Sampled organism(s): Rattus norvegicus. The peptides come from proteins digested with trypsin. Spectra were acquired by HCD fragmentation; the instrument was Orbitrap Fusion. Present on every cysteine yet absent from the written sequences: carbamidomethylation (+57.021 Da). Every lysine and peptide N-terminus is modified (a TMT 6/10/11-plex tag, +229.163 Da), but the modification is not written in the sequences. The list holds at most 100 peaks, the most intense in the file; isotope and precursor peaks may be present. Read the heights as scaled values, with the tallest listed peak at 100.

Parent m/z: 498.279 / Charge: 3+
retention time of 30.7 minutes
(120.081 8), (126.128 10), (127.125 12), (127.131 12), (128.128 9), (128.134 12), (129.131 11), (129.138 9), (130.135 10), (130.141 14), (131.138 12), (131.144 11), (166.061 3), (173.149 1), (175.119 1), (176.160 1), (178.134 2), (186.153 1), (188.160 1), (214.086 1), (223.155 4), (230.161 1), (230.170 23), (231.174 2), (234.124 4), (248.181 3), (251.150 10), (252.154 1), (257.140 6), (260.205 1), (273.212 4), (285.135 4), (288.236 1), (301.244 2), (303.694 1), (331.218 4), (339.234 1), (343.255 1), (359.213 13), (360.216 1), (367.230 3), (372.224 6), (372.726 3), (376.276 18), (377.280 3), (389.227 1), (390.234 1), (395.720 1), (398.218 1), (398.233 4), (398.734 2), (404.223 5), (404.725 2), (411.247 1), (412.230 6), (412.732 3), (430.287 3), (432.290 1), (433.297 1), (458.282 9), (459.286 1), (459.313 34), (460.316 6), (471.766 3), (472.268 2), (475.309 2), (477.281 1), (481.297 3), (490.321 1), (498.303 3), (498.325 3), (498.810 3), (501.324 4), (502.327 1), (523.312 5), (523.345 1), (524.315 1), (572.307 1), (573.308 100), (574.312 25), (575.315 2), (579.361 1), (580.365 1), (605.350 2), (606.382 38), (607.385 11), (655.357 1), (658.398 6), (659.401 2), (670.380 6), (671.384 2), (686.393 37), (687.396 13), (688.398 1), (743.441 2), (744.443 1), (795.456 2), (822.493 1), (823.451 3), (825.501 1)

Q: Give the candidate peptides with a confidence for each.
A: EVDLHFM(ox)K - 0.99

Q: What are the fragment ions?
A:
  573.308 b3
  606.382 y3-CH4SO
  686.393 b4
  459.313 y2-CH4SO
  574.312 b3 isotope
  230.170 tag ion
  376.276 y1
  130.141 reporter ion
  687.396 b4 isotope
  359.213 b1
  127.131 reporter ion
  127.125 reporter ion
  131.138 reporter ion
  128.134 reporter ion
  131.144 reporter ion
  607.385 y3-CH4SO isotope
  129.131 reporter ion
  126.128 reporter ion
  251.150 internal LH
  130.135 reporter ion
  458.282 b2
  129.138 reporter ion
  128.128 reporter ion
  120.081 immonium F
  412.230 b5++
  257.140 internal HF-CO
  372.224 y4-CH4SO++
  670.380 y3
  658.398 a4
  460.316 y2-CH4SO isotope
  404.223 y4++
  523.312 y2
  285.135 internal HF
  331.218 a1
  223.155 internal LH-CO
  430.287 a2
  377.280 y1 isotope
  372.726 y4-CH4SO++ isotope
  412.732 b5++ isotope
  823.451 b5
  659.401 a4 isotope
  671.384 y3 isotope
  743.441 y4-CH4SO
  795.456 a5
  575.315 b3 2nd isotope
  404.725 y4++ isotope
  231.174 tag ion isotope
  252.154 internal LH isotope
  459.286 b2 isotope
  744.443 y4-CH4SO isotope
  524.315 y2 isotope
  360.216 b1 isotope
  398.218 internal LHF
  688.398 b4 2nd isotope